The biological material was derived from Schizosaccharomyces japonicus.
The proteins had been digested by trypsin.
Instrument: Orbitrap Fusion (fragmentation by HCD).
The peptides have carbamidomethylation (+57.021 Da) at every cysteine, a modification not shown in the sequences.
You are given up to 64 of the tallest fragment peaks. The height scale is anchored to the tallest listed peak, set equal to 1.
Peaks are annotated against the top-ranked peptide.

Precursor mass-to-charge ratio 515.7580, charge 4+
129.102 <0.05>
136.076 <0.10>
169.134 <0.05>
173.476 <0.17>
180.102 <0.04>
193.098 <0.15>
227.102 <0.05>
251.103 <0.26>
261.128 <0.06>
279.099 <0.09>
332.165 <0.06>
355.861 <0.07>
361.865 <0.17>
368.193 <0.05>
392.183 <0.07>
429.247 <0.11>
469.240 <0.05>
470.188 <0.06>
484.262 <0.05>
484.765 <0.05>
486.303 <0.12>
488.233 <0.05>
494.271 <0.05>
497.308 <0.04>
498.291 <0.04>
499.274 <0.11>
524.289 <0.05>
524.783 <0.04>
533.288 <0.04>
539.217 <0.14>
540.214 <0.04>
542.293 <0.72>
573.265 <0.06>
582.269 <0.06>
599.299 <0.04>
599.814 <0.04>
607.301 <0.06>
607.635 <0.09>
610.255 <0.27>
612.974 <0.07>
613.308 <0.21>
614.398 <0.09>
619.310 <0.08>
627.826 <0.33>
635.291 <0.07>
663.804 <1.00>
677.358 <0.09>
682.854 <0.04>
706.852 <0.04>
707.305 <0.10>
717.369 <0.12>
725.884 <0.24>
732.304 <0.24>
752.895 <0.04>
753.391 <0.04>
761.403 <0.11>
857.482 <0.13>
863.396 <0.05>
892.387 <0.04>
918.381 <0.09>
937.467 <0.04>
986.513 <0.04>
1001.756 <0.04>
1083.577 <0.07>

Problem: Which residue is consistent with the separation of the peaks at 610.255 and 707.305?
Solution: Gap of 97.050 observed, consistent with residue mass 97.053 for proline (P).

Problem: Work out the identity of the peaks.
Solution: 486.30 -> y4; 614.40 -> y5; 857.48 -> y8; 429.25 -> y8++; 1083.58 -> y10; 542.29 -> y10++; 361.87 -> y10+++; 627.83 -> y12++; 677.36 -> y13++; 725.88 -> y14++; 484.26 -> y14+++; 761.40 -> y15++; 279.10 -> b2; 392.18 -> b3; 539.22 -> b4; 610.26 -> b5; 707.31 -> b6; 863.40 -> b8; 129.10 -> y1-H2O; 484.77 -> y9-H2O++; 533.29 -> y10-H2O++; 619.31 -> y12-NH3++; 717.37 -> y14-NH3++; 752.90 -> y15-NH3++; 251.10 -> a2; 227.10 -> int. PE; 261.13 -> int. LM[Oxidation]; 332.17 -> int. LM[Oxidation]A; 368.19 -> int. PVGN; 470.19 -> int. PEGAD; 136.08 -> Imm-Y; 753.39 -> y15-NH3++ isotope

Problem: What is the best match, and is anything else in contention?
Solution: DYLM[Oxidation]APVGNPEGADKPNKK
Estimated probability: 0.99